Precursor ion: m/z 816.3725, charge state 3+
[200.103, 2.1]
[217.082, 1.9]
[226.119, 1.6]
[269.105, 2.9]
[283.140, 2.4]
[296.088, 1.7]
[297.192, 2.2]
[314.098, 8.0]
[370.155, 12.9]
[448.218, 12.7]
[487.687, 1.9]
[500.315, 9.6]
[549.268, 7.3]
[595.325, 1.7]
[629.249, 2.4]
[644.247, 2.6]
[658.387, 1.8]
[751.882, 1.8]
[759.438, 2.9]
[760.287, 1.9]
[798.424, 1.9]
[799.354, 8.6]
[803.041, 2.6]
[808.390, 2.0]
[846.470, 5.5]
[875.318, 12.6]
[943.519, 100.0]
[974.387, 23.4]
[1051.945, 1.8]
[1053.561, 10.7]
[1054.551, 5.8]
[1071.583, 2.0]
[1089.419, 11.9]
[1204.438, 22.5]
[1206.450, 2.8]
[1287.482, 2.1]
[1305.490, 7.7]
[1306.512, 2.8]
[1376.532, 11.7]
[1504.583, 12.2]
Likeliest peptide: [Acetyl]-ADEDRMDVDDTAQPSTSAGPAKK (0.99)
Mods: acetylation on the N-terminus
Elemental formula: C98H159N29O42S
Calculated mass: 2446.0918 Da
Explained intensity: 77%
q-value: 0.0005
Protein match: RING-type domain-containing protein (NEMVEDRAFT_v1g169697, A7SEK8)
Measured neutral mass: 2446.096 Da
Residues whose order the peaks leave open: A1-R5, S17-A18, G19-K23
Fragment annotation: internal AQ = 200.103; internal DT = 217.082; internal QP = 226.119; internal PAK = 297.192; y5 = 500.315; b5 = 629.249; b11-H2O++ = 644.247; y7 = 658.387; y8 = 759.438; b6 = 760.287; y9 = 846.470; b7 = 875.318; y10 = 943.519; b8 = 974.387; y11-H2O = 1053.561; y11-NH3 = 1054.551; y11 = 1071.583; b9 = 1089.419; b10 = 1204.438; b11-H2O = 1287.482; b11 = 1305.490; b12 = 1376.532; b13 = 1504.583

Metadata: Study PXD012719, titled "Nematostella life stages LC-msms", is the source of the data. Sample species: Nematostella vectensis. Enzyme: trypsin. Instrument | Q Exactive. Processing: isotope clusters collapsed and converted to charge 1; other peaks left as measured.